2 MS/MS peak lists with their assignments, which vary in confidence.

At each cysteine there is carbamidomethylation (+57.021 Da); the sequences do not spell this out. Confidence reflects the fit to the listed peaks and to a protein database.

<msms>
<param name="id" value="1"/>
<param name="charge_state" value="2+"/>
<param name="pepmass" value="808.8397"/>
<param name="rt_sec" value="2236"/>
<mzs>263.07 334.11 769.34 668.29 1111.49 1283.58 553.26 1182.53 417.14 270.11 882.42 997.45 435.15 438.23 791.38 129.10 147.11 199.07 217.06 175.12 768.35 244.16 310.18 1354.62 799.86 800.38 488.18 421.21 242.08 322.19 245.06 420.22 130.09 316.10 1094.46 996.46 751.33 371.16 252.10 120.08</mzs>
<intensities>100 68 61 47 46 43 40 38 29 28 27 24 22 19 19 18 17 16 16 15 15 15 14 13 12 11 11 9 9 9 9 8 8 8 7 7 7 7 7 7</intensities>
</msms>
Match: M[+15.9949]DATANDITN[+0.9840]DQYK (confident, 99%)
Modifications: oxidation on M1 and deamidation on N10 | Formula: C65H101N17O29S | Error: -1.4 ppm | Matched intensity: 84% | Observed mass: 1615.665 Da | Order not fixed by the main ion series: M1-D2
Peak assignments:
129.10,y1-H2O+
130.09,y1-NH3+
147.11,y1+
199.07,b2-CH4SO+
245.06,b2-H2O+
263.07,b2+
270.11,b3-CH4SO+
310.18,y2+
316.10,b3-H2O+
334.11,b3+
371.16,b4-CH4SO+
417.14,b4-H2O+
420.22,y3-H2O+
421.21,y3-NH3+
435.15,b4+
438.23,y3+
488.18,b5-H2O+
553.26,y4+
668.29,y5+
751.33,y6-H2O+
769.34,y6+
882.42,y7+
997.45,y8+
1094.46,y9-NH3+
1111.49,y9+
1182.53,y10+
1283.58,y11+
1354.62,y12+

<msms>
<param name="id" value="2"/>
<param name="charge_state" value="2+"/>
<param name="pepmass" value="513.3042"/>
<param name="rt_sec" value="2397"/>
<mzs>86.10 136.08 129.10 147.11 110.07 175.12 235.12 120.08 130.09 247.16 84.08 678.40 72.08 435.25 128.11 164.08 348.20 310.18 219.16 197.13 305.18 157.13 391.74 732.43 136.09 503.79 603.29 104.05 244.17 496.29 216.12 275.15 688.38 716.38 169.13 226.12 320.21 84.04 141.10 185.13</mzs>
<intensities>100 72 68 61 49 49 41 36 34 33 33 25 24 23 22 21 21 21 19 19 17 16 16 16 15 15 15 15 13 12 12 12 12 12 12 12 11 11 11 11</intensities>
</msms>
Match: [+26.0157]-HALPLVGHR (leaning, 80%)
Observed mass: 1024.594 Da
Peak assignments:
72.08,V immonium
86.10,L/I immonium
110.07,H immonium
136.09,a1+
164.08,b1+
175.12,y1+
235.12,b2+
320.21,a3+
348.20,b3+
678.40,y6+

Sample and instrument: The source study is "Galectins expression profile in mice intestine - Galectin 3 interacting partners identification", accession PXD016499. The sample originates from Mus musculus. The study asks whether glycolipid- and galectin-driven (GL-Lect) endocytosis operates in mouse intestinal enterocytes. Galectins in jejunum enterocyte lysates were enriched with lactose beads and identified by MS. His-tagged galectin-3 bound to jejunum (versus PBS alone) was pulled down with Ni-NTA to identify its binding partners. Experimental condition: strain: C57BL/6; material: jejunum enterocytes. Protease: trypsin. The peptide ions were fragmented by HCD.